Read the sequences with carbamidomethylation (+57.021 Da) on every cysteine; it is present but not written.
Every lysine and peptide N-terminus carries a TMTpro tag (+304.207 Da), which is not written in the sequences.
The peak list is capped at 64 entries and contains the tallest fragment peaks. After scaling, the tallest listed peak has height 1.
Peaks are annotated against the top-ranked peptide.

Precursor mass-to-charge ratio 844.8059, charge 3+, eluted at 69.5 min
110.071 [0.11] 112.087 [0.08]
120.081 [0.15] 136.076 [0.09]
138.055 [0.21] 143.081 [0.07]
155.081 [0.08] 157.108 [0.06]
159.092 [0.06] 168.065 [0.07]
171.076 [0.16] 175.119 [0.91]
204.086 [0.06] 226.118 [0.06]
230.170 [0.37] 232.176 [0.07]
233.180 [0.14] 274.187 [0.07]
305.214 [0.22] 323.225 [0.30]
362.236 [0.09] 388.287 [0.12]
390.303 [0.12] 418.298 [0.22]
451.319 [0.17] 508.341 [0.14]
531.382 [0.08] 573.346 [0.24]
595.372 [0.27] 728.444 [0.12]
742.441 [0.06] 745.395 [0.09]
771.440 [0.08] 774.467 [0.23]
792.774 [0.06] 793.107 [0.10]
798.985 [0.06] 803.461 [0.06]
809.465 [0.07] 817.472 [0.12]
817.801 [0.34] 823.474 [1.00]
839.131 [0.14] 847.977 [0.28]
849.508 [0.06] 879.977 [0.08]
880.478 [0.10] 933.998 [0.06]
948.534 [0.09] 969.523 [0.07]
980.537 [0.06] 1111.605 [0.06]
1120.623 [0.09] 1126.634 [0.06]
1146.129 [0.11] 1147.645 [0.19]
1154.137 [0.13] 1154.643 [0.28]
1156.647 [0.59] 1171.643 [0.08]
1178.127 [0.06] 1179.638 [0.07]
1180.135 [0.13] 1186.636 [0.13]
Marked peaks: 175.119: y1 +R, 573.346: y4 +ELR, 879.977: y11(2+), 418.298: b1 +I, 531.382: b2 +L, 774.467: b5 +AGD, 742.441: b8(2+) +KNY, 798.985: b9(2+) +I, 849.508: b10(2+) +T, 980.537: b12(2+) +M[Oxidation]D, 157.108: y1-H2O, 847.977: y11-CH4SO(2+), 595.372: b6-NH3(2+), 390.303: a1, 823.474: prec-CH4SO(3+), 839.131: prec-NH3(3+), 112.087: R-NH3 immonium, 136.076: Y immonium, 305.214: tag ion, 880.478: y11(2+) iso1
Best candidate: ILAGDKNYITM[Oxidation]DELRR (confidence 0.99)
Modified residues: oxidation on M11 | Elemental formula: C98[13C]14H188N26[15N]4O33S | Explained intensity: 43% | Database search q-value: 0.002 | Source protein: Alpha-actinin-1 (ACTN1, P12814) | Position in protein: 835-850 | Order not shown by the fragments: A3-D5, K6-Y8, M11-D12, E13-R15

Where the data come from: The origin of the sample is Homo sapiens. The peptides come from proteins digested with trypsin. MS instrument: Orbitrap Exploris 480 | fragmentation: HCD.